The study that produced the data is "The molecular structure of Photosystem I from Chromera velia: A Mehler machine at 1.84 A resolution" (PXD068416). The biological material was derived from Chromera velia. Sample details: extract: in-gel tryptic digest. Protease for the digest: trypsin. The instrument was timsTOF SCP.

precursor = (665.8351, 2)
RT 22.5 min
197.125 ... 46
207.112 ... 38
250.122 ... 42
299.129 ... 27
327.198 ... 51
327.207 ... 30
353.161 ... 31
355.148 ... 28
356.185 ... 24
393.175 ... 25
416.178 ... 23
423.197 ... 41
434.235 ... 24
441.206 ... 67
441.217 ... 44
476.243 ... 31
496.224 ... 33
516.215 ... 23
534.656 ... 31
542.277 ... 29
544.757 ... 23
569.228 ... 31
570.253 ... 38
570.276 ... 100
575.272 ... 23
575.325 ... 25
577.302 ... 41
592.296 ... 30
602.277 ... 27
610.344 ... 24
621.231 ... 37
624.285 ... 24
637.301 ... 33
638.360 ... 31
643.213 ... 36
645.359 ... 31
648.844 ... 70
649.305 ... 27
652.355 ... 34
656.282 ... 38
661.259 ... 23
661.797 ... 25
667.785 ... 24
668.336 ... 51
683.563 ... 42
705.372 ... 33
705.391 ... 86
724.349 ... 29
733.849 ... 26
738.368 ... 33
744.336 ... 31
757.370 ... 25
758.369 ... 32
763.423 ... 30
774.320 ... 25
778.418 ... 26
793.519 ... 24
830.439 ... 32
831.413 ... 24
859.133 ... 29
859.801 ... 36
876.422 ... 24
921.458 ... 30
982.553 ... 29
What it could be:
  TFNLVVSEPSHT, 0.60
Observed mass: 1329.656 Da
Ions assigned:
423.197: y_4-H2O+
441.206: y_4+
476.243: b_4+
570.253: y_5+
575.325: b_5+